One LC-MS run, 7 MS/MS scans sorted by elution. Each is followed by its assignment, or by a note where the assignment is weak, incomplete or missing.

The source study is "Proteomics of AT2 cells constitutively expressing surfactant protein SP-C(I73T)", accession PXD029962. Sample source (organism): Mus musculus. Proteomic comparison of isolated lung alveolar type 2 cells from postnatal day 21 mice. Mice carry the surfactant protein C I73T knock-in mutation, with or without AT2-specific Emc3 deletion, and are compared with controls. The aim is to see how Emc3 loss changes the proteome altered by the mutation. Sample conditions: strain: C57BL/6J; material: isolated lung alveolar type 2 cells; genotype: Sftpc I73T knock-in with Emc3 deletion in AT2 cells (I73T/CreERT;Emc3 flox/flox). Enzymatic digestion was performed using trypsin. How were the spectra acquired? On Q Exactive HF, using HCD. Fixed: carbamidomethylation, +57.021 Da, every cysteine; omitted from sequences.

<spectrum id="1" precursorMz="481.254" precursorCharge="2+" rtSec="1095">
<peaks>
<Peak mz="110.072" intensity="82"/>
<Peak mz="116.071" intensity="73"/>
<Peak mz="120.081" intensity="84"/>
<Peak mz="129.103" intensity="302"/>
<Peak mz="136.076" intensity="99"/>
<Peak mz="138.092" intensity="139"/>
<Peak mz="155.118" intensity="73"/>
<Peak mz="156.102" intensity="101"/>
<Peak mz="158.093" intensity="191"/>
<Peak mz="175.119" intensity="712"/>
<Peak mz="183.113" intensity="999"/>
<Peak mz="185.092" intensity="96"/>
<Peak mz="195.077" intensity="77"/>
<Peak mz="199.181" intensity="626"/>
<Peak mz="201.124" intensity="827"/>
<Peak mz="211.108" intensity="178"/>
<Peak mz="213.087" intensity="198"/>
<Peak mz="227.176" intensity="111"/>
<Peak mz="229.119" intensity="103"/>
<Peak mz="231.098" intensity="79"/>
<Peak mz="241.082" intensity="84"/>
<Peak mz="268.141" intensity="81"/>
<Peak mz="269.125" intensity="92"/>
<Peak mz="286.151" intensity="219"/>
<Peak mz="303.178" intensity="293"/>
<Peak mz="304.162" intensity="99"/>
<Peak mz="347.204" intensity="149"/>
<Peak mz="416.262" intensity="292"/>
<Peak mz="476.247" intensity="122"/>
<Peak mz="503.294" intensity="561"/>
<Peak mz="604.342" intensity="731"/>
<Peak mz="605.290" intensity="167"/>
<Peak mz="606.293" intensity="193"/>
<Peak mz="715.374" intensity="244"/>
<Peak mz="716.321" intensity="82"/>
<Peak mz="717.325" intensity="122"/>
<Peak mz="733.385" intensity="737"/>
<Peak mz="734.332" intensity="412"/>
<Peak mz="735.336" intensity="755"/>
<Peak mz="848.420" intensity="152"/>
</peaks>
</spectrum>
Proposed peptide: EVETSLQR
Certainty: secure, 99%
Elemental formula: C39H68N12O16
Source protein: Utrophin (Utrn, E9Q6R7)
Stretches of unproven order: E1-V2
Annotated peaks: 175.119 y1; 303.178 y2; 416.262 y3; 503.294 y4; 604.342 y5; 733.385 y6; 229.119 b2; 158.093 y1-NH3; 286.151 y2-NH3; 715.374 y6-H2O; 211.108 b2-H2O; 201.124 a2; 213.087 internal-ET-H2O; 231.098 internal-ET

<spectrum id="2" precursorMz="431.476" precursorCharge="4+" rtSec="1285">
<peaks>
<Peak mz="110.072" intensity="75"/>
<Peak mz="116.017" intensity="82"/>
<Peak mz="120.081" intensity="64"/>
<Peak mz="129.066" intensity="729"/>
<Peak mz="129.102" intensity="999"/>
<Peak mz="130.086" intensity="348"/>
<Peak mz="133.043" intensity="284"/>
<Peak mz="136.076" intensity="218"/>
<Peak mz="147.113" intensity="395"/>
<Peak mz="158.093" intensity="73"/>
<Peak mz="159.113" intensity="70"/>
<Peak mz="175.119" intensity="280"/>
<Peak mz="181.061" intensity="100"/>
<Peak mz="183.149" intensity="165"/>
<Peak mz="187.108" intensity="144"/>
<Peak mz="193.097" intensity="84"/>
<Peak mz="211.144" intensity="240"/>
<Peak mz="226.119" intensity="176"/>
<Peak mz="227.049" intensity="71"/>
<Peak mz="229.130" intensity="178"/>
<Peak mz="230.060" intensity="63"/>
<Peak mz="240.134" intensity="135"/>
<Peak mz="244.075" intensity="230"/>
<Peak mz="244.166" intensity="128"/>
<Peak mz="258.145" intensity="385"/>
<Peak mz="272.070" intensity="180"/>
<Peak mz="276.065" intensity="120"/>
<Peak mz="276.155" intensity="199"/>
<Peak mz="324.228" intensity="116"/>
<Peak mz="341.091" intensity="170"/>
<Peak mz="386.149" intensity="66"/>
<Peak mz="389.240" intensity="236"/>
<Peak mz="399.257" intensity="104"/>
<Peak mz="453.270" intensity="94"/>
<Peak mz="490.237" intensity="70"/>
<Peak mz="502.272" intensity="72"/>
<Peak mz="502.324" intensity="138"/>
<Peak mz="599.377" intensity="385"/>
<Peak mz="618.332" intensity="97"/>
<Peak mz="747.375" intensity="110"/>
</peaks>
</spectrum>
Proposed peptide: KSLAAAGYDVEKNNSR
Certainty: probable, 90%
Elemental formula: C72H119N23O26
Source protein: Histone H1.1 (H1-1, P43275)
Stretches of unproven order: K1-V10, N13-S15
Annotated peaks: 175.119 y1; 490.237 y4; 618.332 y5; 747.375 y6; 158.093 y1-NH3; 136.076 immonium Y

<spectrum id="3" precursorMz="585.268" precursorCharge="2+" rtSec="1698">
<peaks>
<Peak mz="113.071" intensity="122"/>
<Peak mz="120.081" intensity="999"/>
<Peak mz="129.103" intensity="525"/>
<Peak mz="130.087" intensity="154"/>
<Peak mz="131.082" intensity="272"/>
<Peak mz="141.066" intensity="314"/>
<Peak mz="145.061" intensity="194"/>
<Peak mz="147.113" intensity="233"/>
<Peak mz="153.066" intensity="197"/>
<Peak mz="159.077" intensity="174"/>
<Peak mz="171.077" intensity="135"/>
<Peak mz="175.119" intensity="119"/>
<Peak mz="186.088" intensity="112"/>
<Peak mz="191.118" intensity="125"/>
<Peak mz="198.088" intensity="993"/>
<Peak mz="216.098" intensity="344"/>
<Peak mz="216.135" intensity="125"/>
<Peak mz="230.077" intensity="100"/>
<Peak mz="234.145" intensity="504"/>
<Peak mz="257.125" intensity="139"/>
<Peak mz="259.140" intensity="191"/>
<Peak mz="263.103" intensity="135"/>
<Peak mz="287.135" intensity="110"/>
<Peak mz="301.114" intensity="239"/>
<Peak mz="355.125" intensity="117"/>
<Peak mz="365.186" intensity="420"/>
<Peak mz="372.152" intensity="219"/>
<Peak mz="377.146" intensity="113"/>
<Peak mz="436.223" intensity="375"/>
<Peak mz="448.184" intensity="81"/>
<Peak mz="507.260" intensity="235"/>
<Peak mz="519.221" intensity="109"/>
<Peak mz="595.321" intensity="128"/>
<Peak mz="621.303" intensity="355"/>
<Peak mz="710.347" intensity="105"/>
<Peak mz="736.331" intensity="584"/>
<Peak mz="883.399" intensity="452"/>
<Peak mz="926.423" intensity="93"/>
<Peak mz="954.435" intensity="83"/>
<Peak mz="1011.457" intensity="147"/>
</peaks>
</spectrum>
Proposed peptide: ASGAFDNAAMSK
Certainty: secure, 99%
Elemental formula: C48H76N14O18S
Source protein: Sodium-dependent phosphate transport protein 2B (Slc34a2, Q9DBP0)
Stretches of unproven order: A1-S2
Annotated peaks: 147.113 y1; 234.145 y2; 365.186 y3; 436.223 y4; 507.260 y5; 621.303 y6; 736.331 y7; 883.399 y8; 954.435 y9; 1011.457 y10; 159.077 b2; 216.098 b3; 287.135 b4; 129.103 y1-H2O; 130.087 y1-NH3; 216.135 y2-H2O; 141.066 b2-H2O; 198.088 b3-H2O; 131.082 a2; 259.140 a4; 145.061 internal-SG; 186.088 internal-NA; 230.077 internal-DN; 257.125 internal-NAA; 263.103 internal-FD; 301.114 internal-DNA; 372.152 internal-DNAA; 377.146 internal-FDN; 448.184 internal-AFDN; 120.081 immonium F

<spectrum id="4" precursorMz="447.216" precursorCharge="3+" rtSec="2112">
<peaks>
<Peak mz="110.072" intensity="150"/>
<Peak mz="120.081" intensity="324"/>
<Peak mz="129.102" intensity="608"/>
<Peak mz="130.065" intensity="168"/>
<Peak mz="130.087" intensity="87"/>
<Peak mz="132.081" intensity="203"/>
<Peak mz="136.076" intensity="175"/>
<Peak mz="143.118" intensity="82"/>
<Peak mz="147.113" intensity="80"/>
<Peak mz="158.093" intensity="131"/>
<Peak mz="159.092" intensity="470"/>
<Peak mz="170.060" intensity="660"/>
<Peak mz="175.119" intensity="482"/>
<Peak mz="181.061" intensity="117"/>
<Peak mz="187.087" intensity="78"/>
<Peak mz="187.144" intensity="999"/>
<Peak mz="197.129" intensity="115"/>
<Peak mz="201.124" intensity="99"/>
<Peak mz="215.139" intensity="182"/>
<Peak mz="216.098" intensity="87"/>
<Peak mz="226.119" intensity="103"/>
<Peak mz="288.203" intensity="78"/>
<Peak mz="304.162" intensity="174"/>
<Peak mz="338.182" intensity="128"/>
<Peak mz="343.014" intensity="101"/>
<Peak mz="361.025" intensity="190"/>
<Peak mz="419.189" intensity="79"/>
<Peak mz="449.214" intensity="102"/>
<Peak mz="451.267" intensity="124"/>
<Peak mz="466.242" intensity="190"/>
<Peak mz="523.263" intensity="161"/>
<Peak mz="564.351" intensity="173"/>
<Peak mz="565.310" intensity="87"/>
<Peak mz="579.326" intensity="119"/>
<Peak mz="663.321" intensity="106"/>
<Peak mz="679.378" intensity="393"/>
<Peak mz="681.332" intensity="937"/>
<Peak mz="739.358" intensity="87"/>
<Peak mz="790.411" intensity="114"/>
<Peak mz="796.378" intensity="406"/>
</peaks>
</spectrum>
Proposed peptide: WNDKGCLQYR
Certainty: secure, 99%
Elemental formula: C58H86N18O17S
Source protein: Pulmonary surfactant-associated protein A (Sftpa1, P35242)
Stretches of unproven order: W1-K4
Annotated peaks: 175.119 y1; 338.182 y2; 466.242 y3; 579.326 y4; 739.358 y5; 796.378 y6; 158.093 y1-NH3; 449.214 y3-NH3; 136.076 immonium Y; 159.092 immonium W

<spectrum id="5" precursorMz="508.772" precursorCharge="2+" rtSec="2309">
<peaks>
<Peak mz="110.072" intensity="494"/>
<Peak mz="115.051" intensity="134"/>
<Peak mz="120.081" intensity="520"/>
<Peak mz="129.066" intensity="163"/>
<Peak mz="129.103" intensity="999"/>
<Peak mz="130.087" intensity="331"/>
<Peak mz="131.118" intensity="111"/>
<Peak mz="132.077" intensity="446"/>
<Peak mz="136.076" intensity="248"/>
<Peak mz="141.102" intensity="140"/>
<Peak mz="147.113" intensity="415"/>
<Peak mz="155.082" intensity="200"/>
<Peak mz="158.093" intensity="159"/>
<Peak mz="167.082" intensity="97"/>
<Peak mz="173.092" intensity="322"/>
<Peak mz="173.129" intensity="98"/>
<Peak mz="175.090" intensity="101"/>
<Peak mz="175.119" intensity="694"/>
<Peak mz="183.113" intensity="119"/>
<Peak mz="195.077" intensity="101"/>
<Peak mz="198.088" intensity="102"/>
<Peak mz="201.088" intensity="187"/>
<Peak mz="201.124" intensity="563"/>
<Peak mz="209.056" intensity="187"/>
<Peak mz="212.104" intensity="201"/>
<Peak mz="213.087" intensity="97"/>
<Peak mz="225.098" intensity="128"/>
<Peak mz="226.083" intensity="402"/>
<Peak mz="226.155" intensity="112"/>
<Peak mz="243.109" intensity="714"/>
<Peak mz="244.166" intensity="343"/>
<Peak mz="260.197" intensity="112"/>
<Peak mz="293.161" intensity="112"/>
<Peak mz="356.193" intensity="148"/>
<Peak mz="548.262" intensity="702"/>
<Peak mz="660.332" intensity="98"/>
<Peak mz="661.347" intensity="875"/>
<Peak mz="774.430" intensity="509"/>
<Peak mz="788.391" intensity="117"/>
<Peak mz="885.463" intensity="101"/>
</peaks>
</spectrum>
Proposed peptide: NQIIGANMR
Certainty: secure, 99%
Elemental formula: C41H73N15O13S
Source protein: Unconventional myosin-Va (Myo5c, E9Q1F5)
Stretches of unproven order: N1-Q2, G5-M8
Annotated peaks: 175.119 y1; 548.262 y5; 661.347 y6; 774.430 y7; 243.109 b2; 356.193 b3; 158.093 y1-NH3; 885.463 y8-NH3; 225.098 b2-H2O; 226.083 b2-NH3

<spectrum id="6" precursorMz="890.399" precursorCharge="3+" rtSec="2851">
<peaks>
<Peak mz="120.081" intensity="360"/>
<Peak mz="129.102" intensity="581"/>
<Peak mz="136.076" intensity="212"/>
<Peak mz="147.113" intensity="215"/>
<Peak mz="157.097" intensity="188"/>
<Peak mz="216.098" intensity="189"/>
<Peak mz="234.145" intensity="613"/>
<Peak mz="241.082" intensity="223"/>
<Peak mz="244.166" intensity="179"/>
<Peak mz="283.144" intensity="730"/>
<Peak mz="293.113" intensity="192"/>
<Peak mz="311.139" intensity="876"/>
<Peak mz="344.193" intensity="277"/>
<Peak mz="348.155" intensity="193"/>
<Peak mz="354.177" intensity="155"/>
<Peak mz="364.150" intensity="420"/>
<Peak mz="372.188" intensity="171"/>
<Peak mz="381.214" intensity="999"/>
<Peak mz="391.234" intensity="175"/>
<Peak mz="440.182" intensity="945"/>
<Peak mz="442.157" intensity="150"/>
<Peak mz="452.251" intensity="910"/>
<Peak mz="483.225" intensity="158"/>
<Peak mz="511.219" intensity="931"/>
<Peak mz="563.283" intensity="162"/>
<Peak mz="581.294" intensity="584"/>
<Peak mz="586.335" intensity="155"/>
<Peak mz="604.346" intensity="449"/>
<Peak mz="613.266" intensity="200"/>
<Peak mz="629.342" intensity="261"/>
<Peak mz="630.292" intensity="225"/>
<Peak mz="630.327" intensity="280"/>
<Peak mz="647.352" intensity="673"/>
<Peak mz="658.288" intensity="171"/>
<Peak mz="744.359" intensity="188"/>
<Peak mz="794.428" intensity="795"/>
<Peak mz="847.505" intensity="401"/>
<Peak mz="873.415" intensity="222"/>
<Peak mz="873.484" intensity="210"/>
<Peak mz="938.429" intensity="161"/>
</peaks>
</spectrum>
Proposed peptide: [+42.0106]-SENSTFSPEDCNSSYKPHASNLR
Certainty: uncertain, 60%
Annotated peaks: 794.428 y7; 630.327 y11 2+; 241.082 b2-H2O; 442.157 b4-H2O; 120.081 immonium F; 136.076 immonium Y

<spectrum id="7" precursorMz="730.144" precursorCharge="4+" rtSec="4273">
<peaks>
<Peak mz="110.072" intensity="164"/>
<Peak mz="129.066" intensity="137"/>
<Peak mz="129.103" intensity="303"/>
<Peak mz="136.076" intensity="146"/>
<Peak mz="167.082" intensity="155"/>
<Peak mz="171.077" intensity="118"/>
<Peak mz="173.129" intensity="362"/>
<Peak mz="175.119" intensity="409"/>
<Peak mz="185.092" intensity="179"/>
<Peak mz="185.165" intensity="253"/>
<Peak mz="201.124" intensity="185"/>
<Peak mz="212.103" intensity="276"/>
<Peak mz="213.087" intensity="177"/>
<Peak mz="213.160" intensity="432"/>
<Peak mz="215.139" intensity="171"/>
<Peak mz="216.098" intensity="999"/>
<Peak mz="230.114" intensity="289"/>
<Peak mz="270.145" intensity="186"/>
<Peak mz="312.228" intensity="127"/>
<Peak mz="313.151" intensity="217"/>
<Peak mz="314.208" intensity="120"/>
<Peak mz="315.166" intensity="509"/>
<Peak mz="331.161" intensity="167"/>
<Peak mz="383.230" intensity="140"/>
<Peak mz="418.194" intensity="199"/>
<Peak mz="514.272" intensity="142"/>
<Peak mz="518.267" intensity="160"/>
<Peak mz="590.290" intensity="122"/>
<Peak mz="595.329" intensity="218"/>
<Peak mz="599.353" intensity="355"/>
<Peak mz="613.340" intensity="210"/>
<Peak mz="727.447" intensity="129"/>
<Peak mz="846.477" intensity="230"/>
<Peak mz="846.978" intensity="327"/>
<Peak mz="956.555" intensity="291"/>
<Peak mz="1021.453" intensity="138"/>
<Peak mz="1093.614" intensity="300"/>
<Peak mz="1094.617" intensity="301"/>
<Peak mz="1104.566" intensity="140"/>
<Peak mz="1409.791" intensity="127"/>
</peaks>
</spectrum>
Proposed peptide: TNVINGPNTVTDPSVTTLHTQKPVLDR
Certainty: probable, 90%
Elemental formula: C125H209N37O43
Stretches of unproven order: T1-N2, I4-D12, P13-L18, T20-Q21, P23-D26
Annotated peaks: 175.119 y1; 599.353 y5; 727.447 y6; 956.555 y8; 1093.614 y9; 846.477 y15 2+; 216.098 b2; 315.166 b3; 313.151 internal-PNT; 110.072 immonium H; 846.978 y15 2+ M+1; 1094.617 y9 M+1